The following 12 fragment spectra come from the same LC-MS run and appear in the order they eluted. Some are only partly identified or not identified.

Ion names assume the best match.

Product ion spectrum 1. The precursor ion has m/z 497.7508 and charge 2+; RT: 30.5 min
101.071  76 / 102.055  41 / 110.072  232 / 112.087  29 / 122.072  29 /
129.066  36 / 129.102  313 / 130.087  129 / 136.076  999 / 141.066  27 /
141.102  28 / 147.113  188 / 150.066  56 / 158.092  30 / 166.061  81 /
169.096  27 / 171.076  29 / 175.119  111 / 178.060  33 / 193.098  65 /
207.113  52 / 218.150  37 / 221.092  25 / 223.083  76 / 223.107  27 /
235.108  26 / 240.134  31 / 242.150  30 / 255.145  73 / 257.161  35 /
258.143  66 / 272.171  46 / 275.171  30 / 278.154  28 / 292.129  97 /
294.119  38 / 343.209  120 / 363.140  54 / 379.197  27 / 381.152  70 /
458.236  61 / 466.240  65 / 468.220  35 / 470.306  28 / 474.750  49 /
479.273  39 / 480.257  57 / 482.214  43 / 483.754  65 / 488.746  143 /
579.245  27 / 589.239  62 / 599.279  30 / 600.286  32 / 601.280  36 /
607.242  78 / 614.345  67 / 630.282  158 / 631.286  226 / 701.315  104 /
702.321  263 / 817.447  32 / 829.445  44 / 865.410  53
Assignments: 101.07 immonium Q, 102.06 immonium E, 110.07 immonium H, 129.10 y_1-H2O, 130.09 y_1-NH3, 147.11 y_1, 166.06 b_1, 223.08 b_2, 257.16 y_2-H2O, 258.14 y_2-NH3, 275.17 y_2, 294.12 b_3, 363.14 b_4-H2O, 381.15 b_4, 488.75 p-H2O^2, 589.24 b_6-H2O, 607.24 b_6, 614.35 y_5, 702.32 b_7-H2O, 829.45 y_8
Best hit: [+27.9949]-HGASPELQK
How sure: 90%

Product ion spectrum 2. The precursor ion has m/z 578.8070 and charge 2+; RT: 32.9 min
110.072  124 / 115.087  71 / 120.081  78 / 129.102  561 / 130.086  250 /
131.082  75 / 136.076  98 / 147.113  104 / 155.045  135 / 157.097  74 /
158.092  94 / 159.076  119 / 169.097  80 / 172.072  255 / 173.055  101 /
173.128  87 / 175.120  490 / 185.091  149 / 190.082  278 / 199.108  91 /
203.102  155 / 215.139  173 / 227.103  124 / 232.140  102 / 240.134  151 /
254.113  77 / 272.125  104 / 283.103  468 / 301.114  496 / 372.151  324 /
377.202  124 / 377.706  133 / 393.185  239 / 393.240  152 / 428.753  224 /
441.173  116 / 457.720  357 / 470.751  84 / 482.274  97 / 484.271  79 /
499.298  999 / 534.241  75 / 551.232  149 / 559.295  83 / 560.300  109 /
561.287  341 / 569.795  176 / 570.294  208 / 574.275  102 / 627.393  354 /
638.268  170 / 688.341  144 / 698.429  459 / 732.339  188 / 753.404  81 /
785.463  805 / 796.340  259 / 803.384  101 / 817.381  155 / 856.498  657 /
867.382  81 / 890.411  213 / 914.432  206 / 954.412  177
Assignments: 131.08 int. AS-CO, 155.05 b_2-H2O, 158.09 y_1-NH3, 159.08 int. AS, 173.06 b_2, 175.12 y_1, 283.10 b_3-H2O, 301.11 b_3, 372.15 b_4, 428.75 y_8^2, 441.17 b_5-H2O, 482.27 y_4-NH3, 484.27 y_9-NH3^2, 499.30 y_4, 569.80 p-H2O^2, 570.29 p-NH3^2, 627.39 y_5, 698.43 y_6, 785.46 y_7, 856.50 y_8
Best hit: [+27.9949]-SGQASAKPNLR
How sure: 75%
Close rivals: S[+27.9949]GQASAKPNLR (confidence 15%)

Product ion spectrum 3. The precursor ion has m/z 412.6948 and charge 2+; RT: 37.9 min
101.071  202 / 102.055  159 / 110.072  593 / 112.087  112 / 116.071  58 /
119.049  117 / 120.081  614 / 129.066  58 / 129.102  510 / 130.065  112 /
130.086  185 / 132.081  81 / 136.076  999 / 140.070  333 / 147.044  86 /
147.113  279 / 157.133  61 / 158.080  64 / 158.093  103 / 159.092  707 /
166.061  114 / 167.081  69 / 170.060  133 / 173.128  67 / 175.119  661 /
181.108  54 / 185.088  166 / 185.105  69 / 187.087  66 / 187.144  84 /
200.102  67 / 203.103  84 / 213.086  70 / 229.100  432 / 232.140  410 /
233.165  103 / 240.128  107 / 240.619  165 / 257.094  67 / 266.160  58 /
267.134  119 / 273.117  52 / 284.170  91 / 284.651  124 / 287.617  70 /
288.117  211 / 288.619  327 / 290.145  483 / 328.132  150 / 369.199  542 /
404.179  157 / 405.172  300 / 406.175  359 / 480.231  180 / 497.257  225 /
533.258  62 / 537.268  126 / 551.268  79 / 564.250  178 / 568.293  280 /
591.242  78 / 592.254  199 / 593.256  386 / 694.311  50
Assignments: 101.07 immonium Q, 110.07 immonium H, 112.09 immonium R-NH3, 158.09 y_1-NH3, 175.12 y_1, 229.10 a_2, 232.14 y_2, 240.62 y_4-NH3^2, 257.09 b_2, 284.65 y_5^2, 288.62 b_5-NH3^2, 328.13 b_3, 369.20 y_3, 404.18 p-NH3^2, 480.23 y_4-NH3, 497.26 y_4, 551.27 y_5-NH3, 568.29 y_5
Best hit: C[+39.9949]LAQHGR
How sure: 75%

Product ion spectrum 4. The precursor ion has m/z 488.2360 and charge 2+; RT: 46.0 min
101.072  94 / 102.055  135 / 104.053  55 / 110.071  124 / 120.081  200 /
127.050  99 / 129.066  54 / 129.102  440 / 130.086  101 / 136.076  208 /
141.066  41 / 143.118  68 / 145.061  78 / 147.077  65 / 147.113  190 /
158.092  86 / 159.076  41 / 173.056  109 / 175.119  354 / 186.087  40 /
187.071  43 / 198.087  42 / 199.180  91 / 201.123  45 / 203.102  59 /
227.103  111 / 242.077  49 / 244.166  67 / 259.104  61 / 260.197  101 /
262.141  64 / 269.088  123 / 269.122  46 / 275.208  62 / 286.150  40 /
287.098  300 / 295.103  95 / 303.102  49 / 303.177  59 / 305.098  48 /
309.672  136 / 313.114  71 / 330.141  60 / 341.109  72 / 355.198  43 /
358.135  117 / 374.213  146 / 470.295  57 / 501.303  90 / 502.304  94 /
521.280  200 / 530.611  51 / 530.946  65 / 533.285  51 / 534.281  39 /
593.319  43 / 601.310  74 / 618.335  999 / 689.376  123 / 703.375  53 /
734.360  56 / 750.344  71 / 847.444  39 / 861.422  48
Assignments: 101.07 immonium Q, 120.08 immonium F, 145.06 a_2, 158.09 y_1-NH3, 173.06 b_2, 175.12 y_1, 186.09 int. NA, 259.10 a_3, 269.09 b_3-H2O, 286.15 y_2-NH3, 287.10 b_3, 303.18 y_2, 309.67 y_5^2, 330.14 a_4, 341.11 b_4-NH3, 358.14 b_4, 374.21 y_3, 521.28 y_4, 601.31 y_5-NH3, 618.34 y_5, 689.38 y_6
Best hit: N[+0.9840]GNAPFAQR
How sure: 95%

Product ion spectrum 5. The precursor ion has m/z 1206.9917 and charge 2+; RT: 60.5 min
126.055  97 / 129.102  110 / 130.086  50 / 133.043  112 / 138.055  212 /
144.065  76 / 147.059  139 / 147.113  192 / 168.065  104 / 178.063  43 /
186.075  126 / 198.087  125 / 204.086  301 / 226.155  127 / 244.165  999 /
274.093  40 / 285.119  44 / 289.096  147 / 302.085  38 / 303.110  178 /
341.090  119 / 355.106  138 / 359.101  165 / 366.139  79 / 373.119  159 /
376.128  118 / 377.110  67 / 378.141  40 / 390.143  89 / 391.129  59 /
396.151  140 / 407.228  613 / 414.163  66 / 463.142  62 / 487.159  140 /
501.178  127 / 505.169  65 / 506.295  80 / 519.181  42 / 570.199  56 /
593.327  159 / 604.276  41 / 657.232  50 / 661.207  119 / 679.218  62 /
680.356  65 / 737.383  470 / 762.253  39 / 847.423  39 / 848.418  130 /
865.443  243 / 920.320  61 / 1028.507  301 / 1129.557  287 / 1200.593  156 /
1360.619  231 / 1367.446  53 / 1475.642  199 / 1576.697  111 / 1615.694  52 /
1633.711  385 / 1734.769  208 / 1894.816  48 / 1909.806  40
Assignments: 129.10 y_1-H2O, 130.09 y_1-NH3, 133.04 immonium C(cam), 147.11 y_1, 226.16 y_2-H2O, 244.17 y_2, 289.10 int. C[+57.0215]Q, 359.10 int. TDC[+57.0215]-H2O, 373.12 b_3-H2O, 376.13 int. SC[+57.0215]Q, 377.11 int. TDC[+57.0215], 390.14 int. QC[+57.0215]T, 391.13 b_3, 407.23 y_3, 501.18 b_4-H2O, 506.30 y_4, 519.18 b_4, 593.33 y_5, 661.21 b_5-H2O, 679.22 b_5, 680.36 y_6, 737.38 y_7, 762.25 b_6-H2O, 847.42 y_8-H2O, 848.42 y_8-NH3, 865.44 y_8, 920.32 b_8-H2O, 1028.51 y_9, 1129.56 y_10, 1200.59 y_11, 1360.62 y_12, 1367.45 b_12-H2O, 1475.64 y_13, 1576.70 y_14, 1615.69 y_15-H2O, 1633.71 y_15, 1734.77 y_16, 1894.82 y_17
Best hit: E[+14.0157]SC[+57.0215]QC[+57.0215]TGTDC[+57.0215]ATYQGSSVYPK
How sure: 90%

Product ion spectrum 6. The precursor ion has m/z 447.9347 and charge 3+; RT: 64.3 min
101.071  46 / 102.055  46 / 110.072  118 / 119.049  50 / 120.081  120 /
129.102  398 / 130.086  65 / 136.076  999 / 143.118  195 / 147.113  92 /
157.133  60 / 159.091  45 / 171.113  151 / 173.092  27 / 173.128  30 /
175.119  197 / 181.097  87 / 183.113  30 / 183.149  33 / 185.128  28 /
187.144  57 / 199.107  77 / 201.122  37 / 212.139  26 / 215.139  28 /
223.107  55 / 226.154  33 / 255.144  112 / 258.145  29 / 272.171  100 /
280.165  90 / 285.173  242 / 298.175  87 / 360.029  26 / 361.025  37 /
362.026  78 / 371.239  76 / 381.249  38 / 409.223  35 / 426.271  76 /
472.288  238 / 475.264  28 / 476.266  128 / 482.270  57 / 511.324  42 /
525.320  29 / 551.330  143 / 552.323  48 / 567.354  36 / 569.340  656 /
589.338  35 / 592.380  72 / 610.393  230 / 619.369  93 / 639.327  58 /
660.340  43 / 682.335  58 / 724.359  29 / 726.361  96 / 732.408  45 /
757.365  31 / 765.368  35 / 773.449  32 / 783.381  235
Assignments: no assignments
Best hit: none found

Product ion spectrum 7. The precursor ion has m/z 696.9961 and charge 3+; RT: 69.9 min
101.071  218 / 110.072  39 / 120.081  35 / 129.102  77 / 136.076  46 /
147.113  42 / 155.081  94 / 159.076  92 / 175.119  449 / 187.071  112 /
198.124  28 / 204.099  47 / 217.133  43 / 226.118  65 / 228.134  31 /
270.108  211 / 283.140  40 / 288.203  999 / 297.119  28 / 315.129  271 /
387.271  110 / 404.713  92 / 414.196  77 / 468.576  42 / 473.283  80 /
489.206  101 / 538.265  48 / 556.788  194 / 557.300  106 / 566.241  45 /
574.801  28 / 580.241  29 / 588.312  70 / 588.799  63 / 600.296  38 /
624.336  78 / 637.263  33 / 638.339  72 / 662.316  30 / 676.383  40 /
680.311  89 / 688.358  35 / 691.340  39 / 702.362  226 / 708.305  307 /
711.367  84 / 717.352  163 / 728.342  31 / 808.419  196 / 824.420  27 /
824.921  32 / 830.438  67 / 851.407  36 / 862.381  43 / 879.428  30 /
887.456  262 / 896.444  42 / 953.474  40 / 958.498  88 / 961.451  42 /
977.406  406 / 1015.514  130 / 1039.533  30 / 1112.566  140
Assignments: 110.07 immonium H, 175.12 y_1, 226.12 int. GAP, 270.11 int. PGD, 283.14 int. GAPG, 414.20 int. DNLA, 473.28 y_4, 489.21 b_9^2, 556.79 y_11^2, 566.24 b_11^2, 580.24 b_4, 588.31 y_5, 637.26 b_5, 680.31 a_6, 691.34 y_14^2, 708.31 b_6, 717.35 y_6, 830.44 y_7, 862.38 b_8, 887.46 y_8, 958.50 y_9, 977.41 b_9, 1015.51 y_10, 1112.57 y_11
Best hit: [+27.9949]-HREEGAPGDPGAGLEDNLAR
How sure: 75%

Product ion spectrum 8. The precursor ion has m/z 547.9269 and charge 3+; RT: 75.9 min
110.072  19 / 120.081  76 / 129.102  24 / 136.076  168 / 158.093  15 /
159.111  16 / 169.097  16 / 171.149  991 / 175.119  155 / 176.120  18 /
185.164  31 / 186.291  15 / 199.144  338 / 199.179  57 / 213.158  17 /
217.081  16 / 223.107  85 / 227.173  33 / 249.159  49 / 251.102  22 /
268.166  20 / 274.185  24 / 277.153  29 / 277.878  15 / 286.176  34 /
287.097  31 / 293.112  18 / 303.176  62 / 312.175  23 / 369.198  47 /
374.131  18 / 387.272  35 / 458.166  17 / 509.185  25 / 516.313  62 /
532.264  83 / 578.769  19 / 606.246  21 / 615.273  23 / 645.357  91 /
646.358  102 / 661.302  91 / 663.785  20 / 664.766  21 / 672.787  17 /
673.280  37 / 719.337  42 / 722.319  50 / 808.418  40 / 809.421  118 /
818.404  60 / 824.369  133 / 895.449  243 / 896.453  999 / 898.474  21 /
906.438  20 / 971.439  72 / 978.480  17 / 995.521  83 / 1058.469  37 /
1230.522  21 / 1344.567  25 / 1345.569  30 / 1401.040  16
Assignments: 110.07 immonium H, 120.08 immonium F, 136.08 immonium Y, 158.09 y_1-NH3, 171.15 a_2, 175.12 y_1, 176.12 y_1+i, 199.14 b_2, 287.10 int. N[+0.9840]GN, 293.11 int. YE, 312.18 y_2, 369.20 y_3, 374.13 int. N[+0.9840]GNS, 532.26 y_4, 615.27 y_10^2, 661.30 y_5, 663.79 y_11-H2O^2, 672.79 y_11^2, 722.32 y_12^2, 818.40 b_8, 824.37 y_6, 971.44 y_7, 1058.47 y_8, 1344.57 y_11, 1345.57 y_11+i
Best hit: VVVN[+0.9840]GNSFYEYGHR
How sure: 90%
Close rivals: VVVNGN[+0.9840]SFYEYGHR (confidence 5%)

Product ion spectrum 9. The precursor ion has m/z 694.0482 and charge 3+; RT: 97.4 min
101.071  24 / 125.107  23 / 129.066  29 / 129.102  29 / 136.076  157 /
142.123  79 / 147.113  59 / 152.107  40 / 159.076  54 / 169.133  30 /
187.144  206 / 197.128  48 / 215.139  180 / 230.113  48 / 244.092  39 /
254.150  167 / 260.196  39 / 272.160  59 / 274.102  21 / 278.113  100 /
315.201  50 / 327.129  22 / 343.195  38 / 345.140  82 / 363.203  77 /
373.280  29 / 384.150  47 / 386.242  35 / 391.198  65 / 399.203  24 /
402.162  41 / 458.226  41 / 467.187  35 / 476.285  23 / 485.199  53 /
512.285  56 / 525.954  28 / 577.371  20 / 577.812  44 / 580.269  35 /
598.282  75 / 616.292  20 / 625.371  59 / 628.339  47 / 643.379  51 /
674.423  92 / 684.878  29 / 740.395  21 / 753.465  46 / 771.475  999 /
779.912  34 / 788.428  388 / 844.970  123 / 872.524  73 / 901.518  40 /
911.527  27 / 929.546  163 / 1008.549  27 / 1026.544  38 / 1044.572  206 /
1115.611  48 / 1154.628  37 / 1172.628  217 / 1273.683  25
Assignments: 101.07 immonium Q, 136.08 immonium Y, 278.11 b_3, 363.20 a_4, 391.20 b_4, 512.29 y_4, 779.91 y_13-NH3^2, 788.43 y_13^2, 844.97 y_14^2, 901.52 y_15^2, 1008.55 y_9
Best hit: GGYILPWQRPALNTHLSR with an M+1 precursor
How sure: 85%

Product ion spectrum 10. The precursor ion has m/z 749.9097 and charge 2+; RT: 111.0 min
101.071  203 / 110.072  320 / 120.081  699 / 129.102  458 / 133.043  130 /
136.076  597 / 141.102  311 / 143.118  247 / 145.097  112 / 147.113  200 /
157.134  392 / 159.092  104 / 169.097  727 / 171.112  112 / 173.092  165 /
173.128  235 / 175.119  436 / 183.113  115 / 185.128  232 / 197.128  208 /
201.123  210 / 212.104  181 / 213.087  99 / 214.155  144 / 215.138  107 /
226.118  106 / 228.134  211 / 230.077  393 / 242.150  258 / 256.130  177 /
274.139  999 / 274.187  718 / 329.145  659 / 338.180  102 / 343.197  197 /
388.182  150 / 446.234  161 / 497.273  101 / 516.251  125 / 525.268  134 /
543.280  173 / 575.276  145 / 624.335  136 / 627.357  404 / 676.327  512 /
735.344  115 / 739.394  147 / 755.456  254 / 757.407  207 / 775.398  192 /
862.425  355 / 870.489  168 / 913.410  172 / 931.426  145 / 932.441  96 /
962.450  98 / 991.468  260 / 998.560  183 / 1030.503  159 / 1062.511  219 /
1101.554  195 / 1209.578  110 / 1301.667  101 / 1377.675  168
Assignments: 101.07 immonium Q, 157.13 a_2, 185.13 b_2, 256.13 y_3-H2O, 274.14 y_3, 343.20 b_4, 388.18 y_4, 739.39 b_8-H2O, 757.41 b_8, 870.49 b_9
Best hit: LATGITAELQLNPAS
How sure: 99%

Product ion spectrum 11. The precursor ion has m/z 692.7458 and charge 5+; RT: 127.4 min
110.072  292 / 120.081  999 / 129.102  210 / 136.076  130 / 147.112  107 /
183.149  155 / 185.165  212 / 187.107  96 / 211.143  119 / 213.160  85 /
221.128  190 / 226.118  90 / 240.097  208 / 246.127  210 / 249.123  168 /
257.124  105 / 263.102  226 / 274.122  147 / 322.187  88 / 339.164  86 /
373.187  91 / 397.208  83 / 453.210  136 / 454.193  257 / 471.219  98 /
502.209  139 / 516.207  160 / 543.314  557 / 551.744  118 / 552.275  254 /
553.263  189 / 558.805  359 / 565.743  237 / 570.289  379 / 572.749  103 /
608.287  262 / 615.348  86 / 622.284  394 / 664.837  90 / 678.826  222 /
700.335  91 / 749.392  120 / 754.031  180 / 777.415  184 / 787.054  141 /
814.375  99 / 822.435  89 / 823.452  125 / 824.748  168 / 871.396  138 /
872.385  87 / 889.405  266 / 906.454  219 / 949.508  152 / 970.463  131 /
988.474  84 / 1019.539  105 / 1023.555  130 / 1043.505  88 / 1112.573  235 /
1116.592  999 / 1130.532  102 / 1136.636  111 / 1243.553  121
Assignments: 110.07 immonium H, 120.08 immonium F, 129.10 y_1-H2O, 147.11 y_1, 183.15 int. LP-CO, 185.17 int. VL-CO, 211.14 int. LP, 213.16 int. VL, 240.10 b_2-NH3, 246.13 int. VC[+71.0371]-CO, 257.12 b_2, 263.10 int. FD, 274.12 int. VC[+71.0371], 322.19 int. AHL, 339.16 b_3-NH3, 397.21 int. PGIE, 453.21 b_4-H2O, 454.19 b_4-NH3, 471.22 b_4, 543.31 y_5, 552.28 b_5-H2O, 553.26 b_5-NH3, 558.81 y_10^2, 570.29 b_5, 615.35 y_11^2, 700.34 b_6-NH3, 754.03 y_20^3, 777.42 y_7, 787.05 y_21^3, 814.38 b_7-H2O, 824.75 y_22^3, 871.40 b_8-H2O, 872.39 b_8-NH3, 889.41 b_8, 906.45 y_8, 970.46 b_9-H2O, 988.47 b_9, 1019.54 y_9, 1116.59 y_10, 1130.53 y_20^2
Best hit: QQVDVFDGVLVC[+71.0371]TGHHTDAHLPLESFPGIEK
How sure: 70%

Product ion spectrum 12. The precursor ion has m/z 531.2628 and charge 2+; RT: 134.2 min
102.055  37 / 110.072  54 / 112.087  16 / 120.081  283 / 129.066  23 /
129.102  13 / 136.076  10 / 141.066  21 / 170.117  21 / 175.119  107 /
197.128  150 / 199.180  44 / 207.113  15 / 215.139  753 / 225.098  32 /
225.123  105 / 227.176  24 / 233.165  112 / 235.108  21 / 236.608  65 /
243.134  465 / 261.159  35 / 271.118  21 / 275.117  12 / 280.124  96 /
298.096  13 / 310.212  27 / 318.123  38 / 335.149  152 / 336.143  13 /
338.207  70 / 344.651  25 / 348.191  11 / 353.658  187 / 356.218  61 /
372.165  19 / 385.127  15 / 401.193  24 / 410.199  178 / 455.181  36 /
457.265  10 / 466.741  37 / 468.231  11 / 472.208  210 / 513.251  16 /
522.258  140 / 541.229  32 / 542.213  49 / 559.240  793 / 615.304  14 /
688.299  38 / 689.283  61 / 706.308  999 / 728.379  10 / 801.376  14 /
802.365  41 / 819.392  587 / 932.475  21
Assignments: 102.06 a_1, 110.07 immonium H, 112.09 immonium R-NH3, 120.08 immonium F, 175.12 y_1, 199.18 int. LL-CO, 207.11 int. FS-CO, 215.14 a_2, 225.10 int. SH, 225.12 b_2-H2O, 227.18 int. LL, 233.17 int. LF-CO, 235.11 int. FS, 243.13 b_2, 261.16 int. LF, 271.12 y_4-H2O^2, 280.12 y_4^2, 298.10 int. HC[+57.0215], 318.12 y_2-NH3, 335.15 y_2, 338.21 b_3-H2O, 344.65 y_5-H2O^2, 348.19 int. LFS, 353.66 y_5^2, 356.22 b_3, 372.17 int. FSH, 385.13 int. SHC[+57.0215], 401.19 y_6-H2O^2, 410.20 y_6^2, 455.18 y_3-NH3, 466.74 y_7^2, 472.21 y_3, 522.26 p-H2O^2, 541.23 y_4-H2O, 542.21 y_4-NH3, 559.24 y_4, 688.30 y_5-H2O, 689.28 y_5-NH3, 706.31 y_5, 801.38 y_6-H2O, 802.37 y_6-NH3, 819.39 y_6, 932.48 y_7
Best hit: ELLFSHC[+57.0215]R
How sure: 99%

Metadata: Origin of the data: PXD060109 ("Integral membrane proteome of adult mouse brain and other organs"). Taxon: Mus musculus. Recorded for this sample: genotype: wild type; material: intestine; extract: integral membrane fraction (carbonate-extracted); time: adult. Proteins were cut into peptides with trypsin.